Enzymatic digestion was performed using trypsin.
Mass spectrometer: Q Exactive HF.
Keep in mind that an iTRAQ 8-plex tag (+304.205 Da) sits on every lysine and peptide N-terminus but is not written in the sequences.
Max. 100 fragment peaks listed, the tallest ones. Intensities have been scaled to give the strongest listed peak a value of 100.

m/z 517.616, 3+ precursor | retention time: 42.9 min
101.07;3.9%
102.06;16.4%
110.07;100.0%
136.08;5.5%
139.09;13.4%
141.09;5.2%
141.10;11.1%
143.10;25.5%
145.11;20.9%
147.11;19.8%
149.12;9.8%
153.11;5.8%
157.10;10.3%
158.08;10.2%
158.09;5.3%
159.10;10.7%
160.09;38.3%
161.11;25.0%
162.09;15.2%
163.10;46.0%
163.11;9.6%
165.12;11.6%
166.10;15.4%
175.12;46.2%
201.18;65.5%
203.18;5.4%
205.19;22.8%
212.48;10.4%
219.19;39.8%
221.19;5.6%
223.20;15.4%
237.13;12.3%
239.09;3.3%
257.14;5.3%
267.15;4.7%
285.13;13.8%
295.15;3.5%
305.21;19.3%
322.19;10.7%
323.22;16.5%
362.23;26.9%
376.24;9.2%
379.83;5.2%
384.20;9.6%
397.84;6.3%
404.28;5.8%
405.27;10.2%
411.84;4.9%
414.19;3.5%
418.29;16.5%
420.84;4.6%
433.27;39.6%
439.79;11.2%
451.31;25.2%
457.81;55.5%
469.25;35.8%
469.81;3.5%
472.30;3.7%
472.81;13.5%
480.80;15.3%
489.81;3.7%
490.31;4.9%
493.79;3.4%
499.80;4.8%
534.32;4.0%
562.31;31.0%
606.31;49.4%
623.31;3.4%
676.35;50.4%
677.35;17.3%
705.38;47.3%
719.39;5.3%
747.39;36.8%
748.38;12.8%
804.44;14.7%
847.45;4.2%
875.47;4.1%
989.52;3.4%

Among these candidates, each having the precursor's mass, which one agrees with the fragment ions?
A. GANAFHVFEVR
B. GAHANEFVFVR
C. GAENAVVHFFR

Candidate C: GAENAVVHFFR. Matched b and y ion counts: 3 for A, 3 for B and 13 for C.

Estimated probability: 0.99
Peak annotations: y1 (175.12), y2 (322.19), y3 (469.25), y4 (606.31), y5 (705.38), y6 (804.44), y7 (875.47), y8 (989.52), b1 (362.23), b2 (433.27), b3 (562.31), b4 (676.35), b5 (747.39), y1-NH3 (158.09), y4-NH3++ (295.15), a2 (405.27), a3 (534.32), int(VHF) (384.20), immonium E (102.06), immonium H (110.07), intact tag (305.21)